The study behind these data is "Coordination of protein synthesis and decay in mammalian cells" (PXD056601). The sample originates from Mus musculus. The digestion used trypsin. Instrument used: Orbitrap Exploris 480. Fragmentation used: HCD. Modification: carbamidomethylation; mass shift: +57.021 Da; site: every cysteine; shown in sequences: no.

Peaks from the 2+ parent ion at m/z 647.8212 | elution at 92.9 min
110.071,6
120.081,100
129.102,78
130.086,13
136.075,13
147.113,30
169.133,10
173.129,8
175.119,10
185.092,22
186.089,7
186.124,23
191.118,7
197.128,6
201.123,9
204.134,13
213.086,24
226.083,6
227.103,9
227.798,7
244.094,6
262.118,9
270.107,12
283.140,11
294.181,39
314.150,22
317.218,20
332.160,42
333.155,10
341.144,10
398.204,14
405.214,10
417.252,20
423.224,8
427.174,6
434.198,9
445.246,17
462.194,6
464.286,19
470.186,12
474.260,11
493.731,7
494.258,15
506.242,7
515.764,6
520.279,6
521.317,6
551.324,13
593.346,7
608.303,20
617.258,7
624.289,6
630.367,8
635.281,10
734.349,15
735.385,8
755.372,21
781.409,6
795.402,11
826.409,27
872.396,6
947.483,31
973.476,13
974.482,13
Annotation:
imm(F)	120.081
y1-H2O	129.102
y2	294.181
y8	947.483
y1	147.113
y1-NH3	130.086
b2	201.123
a2	173.129
Peptide call: ISM(ox)PDVDLNFK
ID confidence: 99%
Molecular formula: C57H91N13O19S; Precursor mass error: +0.3 ppm; Matched intensity: 31%; Bond coverage: 4 of 10; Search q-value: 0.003; Taxon: Mus musculus; Measured neutral mass: 1293.628 Da
Apparently also in the isolation window: VPDGKPENEFAFNAEFK (3+), giving b2 197.128, y3 423.224, y4 494.258, y5 608.303, y6 755.372, y7 826.409, y8 973.476